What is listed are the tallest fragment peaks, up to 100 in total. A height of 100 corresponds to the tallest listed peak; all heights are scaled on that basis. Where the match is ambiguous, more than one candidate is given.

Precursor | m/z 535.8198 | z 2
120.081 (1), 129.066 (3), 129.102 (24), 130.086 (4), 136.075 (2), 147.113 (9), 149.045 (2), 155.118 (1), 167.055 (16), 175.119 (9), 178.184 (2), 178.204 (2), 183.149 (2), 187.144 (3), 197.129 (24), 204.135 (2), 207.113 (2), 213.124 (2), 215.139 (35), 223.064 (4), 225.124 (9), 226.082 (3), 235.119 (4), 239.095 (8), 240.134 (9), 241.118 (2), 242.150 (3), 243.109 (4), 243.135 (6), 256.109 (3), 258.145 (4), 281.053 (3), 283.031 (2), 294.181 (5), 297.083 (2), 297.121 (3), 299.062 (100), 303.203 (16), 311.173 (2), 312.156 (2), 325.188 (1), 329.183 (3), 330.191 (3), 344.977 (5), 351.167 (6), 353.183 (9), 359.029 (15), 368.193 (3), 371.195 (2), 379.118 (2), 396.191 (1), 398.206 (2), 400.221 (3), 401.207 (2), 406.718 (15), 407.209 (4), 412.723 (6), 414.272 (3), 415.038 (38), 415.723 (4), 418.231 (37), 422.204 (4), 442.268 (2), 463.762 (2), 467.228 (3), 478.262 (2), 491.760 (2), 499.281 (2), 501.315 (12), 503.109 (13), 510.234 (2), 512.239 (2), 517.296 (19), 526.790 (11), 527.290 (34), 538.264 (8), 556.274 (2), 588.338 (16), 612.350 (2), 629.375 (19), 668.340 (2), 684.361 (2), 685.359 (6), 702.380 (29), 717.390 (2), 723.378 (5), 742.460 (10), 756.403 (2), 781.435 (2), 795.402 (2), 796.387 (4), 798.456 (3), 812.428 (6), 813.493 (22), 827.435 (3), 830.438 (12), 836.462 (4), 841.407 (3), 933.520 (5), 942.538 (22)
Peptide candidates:
  KEAIQGGIVR | 99%
PTMs: none | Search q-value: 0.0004 | Protein: Platelet endothelial cell adhesion molecule (PECAM1, P16284) | Location: 140-149
Peak identities: y1 +R (175.119), y5 (501.315), y6 +Q (629.375), y7 +I (742.460), y8 +A (813.493), y9 +E (942.538), b2 +KE (258.145), b3 +A (329.183), b4 +I (442.268), b7 +QGG (684.361), y6-NH3 (612.350), b2-H2O (240.134), b2-NH3 (241.118), b3-H2O (311.173), b3-NH3 (312.156), a4 (414.272)

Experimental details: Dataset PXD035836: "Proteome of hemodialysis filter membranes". Organism(s): Homo sapiens. Sample conditions: material: hemodialysis membrane eluate; clinical group: end stage renal disease; treatment: hemodialysis; extract: chaotropic buffer elution; method: Orbitrap Fusion Lumos. Protease for the digest: trypsin. Precursor fragmentation: HCD.